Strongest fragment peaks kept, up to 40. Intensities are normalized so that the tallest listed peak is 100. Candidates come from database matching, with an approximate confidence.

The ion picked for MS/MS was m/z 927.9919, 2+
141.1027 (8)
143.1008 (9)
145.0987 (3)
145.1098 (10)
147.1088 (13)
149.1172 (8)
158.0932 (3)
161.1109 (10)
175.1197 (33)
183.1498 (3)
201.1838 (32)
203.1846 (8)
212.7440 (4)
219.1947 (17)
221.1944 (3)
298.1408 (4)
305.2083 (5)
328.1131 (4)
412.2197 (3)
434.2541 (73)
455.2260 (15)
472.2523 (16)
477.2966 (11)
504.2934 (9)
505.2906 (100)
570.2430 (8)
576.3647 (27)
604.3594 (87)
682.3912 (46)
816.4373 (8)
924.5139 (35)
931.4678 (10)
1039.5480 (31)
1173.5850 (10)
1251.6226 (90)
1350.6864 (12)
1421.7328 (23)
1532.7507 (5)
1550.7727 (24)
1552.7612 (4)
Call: [+304.2054]-EAVPDDLEPLPAER (99%)
Precursor error: +0.8 ppm
Matched intensity: 78%
Precursor neutral mass: 1853.969 Da
Stretches of unproven order: P4-D5, L7-E8, P9-L10, P11-E13
Matched peaks:
y1-NH3: 158.09
y1: 175.12
internal PAE: 298.14
internal PDD: 328.11
b1: 434.25
y4-NH3: 455.23
y4: 472.25
a2: 477.30
b2: 505.29
internal PDDLE: 570.24
a3: 576.36
b3: 604.36
y6: 682.39
b5: 816.44
y8: 924.51
b6: 931.47
y9: 1039.55
b8: 1173.59
y11: 1251.62
y12: 1350.69
y13: 1421.73

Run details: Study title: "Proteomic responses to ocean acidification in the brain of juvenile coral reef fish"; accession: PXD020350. The biological material was derived from Acanthochromis polyacanthus. Peptides were produced with trypsin as the protease. These spectra were measured on Q Exactive HF.